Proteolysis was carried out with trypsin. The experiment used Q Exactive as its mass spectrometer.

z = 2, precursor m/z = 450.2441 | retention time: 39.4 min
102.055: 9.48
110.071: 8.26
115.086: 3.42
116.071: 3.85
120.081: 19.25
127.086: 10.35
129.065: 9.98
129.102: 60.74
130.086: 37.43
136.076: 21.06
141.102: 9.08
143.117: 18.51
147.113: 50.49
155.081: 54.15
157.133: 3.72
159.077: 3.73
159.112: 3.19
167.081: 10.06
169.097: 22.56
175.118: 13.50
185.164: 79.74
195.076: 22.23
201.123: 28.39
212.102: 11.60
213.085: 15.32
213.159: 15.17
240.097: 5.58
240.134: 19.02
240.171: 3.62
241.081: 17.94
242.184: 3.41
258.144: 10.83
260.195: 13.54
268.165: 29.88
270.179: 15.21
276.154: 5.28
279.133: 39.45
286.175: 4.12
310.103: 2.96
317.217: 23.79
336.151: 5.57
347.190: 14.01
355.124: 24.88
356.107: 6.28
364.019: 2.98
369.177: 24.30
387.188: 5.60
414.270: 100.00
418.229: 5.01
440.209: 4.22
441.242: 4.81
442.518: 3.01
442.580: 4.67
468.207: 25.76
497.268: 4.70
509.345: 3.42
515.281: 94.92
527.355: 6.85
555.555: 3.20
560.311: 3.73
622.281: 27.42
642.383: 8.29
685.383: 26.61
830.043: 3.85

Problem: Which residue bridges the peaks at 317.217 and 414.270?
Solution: Spacing 97.053 -> proline (P), residue mass 97.053.

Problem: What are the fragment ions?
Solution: y1 147.113, y2 260.195, y3 317.217, y4 414.270, y5 527.355, y6 642.383, y1-H2O 129.102, y1-NH3 130.086, y2-H2O 242.184, b2-H2O 240.097, b2-NH3 241.081, b3-H2O 355.124, b3-NH3 356.107, b4-H2O 468.207, b6-H2O 622.281, p-H2O 2+ 441.242, internal LPG 268.165, E immonium 102.055

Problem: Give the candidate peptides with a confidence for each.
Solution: QEDLPGLK
Probability correct: 99%
Likely also present: LVGIPAAEK (2+), giving b2 213.159, b3 270.179, y2 276.154, y3 347.190, y4 418.229, y5 515.281, y7 685.383